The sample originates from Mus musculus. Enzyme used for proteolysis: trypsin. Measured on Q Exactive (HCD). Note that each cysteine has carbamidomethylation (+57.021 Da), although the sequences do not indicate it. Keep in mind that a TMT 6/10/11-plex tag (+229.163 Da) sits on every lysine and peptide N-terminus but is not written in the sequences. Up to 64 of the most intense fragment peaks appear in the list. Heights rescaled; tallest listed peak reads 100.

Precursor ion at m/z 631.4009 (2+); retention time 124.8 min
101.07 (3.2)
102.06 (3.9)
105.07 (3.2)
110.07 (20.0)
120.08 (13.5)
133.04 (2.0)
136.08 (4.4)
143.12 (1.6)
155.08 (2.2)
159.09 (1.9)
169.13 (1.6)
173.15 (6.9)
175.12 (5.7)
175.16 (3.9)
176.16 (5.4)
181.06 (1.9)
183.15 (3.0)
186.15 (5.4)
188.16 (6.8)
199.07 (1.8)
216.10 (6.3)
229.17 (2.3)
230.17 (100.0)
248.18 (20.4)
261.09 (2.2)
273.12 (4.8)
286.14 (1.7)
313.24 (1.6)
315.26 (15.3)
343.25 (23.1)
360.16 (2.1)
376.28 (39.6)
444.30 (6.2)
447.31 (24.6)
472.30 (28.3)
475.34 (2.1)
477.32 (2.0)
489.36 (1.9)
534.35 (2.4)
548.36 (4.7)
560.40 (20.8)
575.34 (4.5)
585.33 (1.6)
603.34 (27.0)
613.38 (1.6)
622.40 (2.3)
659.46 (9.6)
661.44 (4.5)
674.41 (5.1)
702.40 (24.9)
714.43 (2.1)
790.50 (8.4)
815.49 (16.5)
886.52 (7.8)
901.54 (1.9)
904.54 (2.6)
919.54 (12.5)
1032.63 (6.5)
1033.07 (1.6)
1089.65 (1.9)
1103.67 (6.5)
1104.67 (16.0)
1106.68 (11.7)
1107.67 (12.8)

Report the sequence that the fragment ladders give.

The precursor, m/z 631.4009 with charge state 2+, has neutral mass 1260.787 Da.

y ions read from the C-terminal end; the starting point is water plus a proton (19.018):
y1 376.28: +357.26 = K(+229.16)
y2 447.31: +71.03 = A
y3 560.40: +113.09 = L/I
y4 659.46: +99.06 = V
y5 790.50: +131.04 = M
y6 919.54: +129.04 = E
Subtracting the last y ion from MH+: 342.25 = L/I with the terminal +229.16

The b-ion series, read from the N-terminus, with a start of 1.007 (one proton):
b1 343.25: +342.24 = L/I with the terminal +229.16
b2 472.30: +129.05 = E
b3 603.34: +131.04 = M
b4 702.40: +99.06 = V
b5 815.49: +113.09 = L/I
b6 886.52: +71.03 = A
Gap between the last b ion and the whole peptide (MH+, less water): 357.26 = K(+229.16)

The match is the peptide LEMVLAK. Its calculated mass is 1260.788 Da. Caveat: nothing in these steps tells L from I.

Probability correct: 99%
Identified fragments: 102.06 = imm E, 230.17 = cleaved tag, 261.09 = int EM, 315.26 = a1, 343.25 = b1, 360.16 = int EMV, 376.28 = y1, 444.30 = a2, 447.31 = y2, 472.30 = b2, 560.40 = y3, 575.34 = a3, 603.34 = b3, 622.40 = precursor-H2O(2+), 659.46 = y4, 674.41 = a4, 702.40 = b4, 790.50 = y5, 815.49 = b5, 886.52 = b6, 901.54 = y6-H2O, 919.54 = y6